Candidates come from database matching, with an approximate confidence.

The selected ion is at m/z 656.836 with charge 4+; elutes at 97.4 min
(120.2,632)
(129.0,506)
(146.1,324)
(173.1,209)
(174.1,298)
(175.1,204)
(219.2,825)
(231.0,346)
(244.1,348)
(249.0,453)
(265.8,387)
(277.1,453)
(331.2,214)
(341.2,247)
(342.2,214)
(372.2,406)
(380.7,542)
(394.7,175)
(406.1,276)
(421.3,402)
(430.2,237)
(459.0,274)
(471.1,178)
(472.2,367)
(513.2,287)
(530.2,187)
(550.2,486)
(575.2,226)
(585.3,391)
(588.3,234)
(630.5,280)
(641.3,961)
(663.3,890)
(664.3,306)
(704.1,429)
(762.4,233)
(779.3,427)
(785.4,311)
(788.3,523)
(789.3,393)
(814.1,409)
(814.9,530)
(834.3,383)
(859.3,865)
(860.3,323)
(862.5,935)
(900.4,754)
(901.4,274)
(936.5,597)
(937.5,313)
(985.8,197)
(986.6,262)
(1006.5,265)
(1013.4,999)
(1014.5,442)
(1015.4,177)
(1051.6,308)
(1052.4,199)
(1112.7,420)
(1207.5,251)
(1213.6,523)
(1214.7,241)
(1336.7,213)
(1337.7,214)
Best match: LRQDQFAFEEFTVLDTVIMGHK [99%]
PTMs: none; Elemental formula: C119H182N30O35S; Calculated monoisotopic mass: 2623.3105 Da; Stretches of unproven order: L1-D4, E9-F11, T16-V17, G20-K22
Annotated peaks:
| m/z | ion |
|---|---|
| 341.2 | y(3) |
| 472.2 | y(4) |
| 585.3 | y(5) |
| 785.4 | y(7) |
| 900.4 | y(8) |
| 1013.4 | y(9) |
| 1112.7 | y(10) |
| 1213.6 | y(11) |
| 513.2 | b(4) |
| 641.3 | b(5) |
| 788.3 | b(6) |
| 394.7 | b(6)++ |
| 859.3 | b(7) |
| 430.2 | b(7)++ |
| 1006.5 | b(8) |
| 129.0 | y(1)-H2O |
| 120.2 | immonium F |
| 860.3 | b(7) M+1 |
| 901.4 | y(8) M+1 |
| 1014.5 | y(9) M+1 |
| 1214.7 | y(11) M+1 |

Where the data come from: The proteins were cleaved with trypsin. MS2 spectra: HCD, acquired on Orbitrap Fusion. MS2 resolution: low (0.5 m/z tolerance).